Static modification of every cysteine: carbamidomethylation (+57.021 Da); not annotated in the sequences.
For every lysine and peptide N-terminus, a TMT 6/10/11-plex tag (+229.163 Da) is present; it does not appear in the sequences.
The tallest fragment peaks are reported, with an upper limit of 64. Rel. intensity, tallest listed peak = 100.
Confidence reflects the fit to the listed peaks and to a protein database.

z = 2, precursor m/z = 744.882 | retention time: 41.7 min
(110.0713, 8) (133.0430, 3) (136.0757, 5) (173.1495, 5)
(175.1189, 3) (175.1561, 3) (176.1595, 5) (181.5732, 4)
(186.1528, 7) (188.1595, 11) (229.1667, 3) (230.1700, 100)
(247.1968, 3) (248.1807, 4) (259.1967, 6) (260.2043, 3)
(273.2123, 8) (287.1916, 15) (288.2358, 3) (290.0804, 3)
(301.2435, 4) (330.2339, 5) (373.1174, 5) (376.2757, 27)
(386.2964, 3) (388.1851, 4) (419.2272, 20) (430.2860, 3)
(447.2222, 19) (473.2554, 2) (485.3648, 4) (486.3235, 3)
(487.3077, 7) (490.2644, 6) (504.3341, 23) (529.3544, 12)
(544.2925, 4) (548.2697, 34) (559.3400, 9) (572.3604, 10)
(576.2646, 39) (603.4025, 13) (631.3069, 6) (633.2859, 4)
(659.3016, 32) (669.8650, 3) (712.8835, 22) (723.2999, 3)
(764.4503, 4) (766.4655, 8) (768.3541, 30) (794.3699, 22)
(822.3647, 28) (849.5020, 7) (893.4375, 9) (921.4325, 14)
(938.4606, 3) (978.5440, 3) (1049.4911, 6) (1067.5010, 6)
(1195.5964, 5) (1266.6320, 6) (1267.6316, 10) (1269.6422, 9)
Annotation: 376.2757 is y1 +K | 504.3341 is y2 +Q | 603.4025 is y3 +V | 766.4655 is y4 +Y | 287.1916 is b1 +G | 447.2222 is b2 +C | 576.2646 is b3 +E | 723.2999 is b4 +M(ox) | 486.3235 is y2-H2O | 487.3077 is y2-NH3 | 849.5020 is y5-CH4SO | 978.5440 is y6-CH4SO | 659.3016 is b4-CH4SO | 822.3647 is b5-CH4SO | 921.4325 is b6-CH4SO | 1049.4911 is b7-CH4SO | 259.1967 is a1 | 419.2272 is a2 | 548.2697 is a3 | 712.8835 is parent-CH4SO^2+ | 133.0430 is imm(C(cam)) | 136.0757 is imm(Y) | 230.1700 is tag ion
Hits:
1. GCEM(ox)YVQK (prob. 0.99)
Modified residues: oxidation on M4
Elemental formula: C58[13C]8H107N13[15N]2O19S2
Theoretical neutral mass: 1487.7518 Da
Bonds covered: 7 of 7
Source protein: cAMP-dependent protein kinase type I-beta regulatory subunit (Prkar1b, P12849)
Residues: 17-24
Taxon: Mus musculus
Measured neutral mass: 1487.749 Da
Order not shown by the fragments: none

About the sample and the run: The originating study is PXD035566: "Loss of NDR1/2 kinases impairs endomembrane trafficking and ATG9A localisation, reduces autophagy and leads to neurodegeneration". Sample species: Mus musculus. Recorded for this sample: strain: C57BL/6J background; material: hippocampus; time: postnatal day 20; extract: total proteome (phospho-enrichment flow-through), high-pH reversed-phase fraction; tmt mix: 5 control and 5 Ndr1/2 double knockout hippocampi; fraction: high-pH fraction 4. The digest was prepared with trypsin. Instrument: Orbitrap Eclipse; fragmentation: HCD.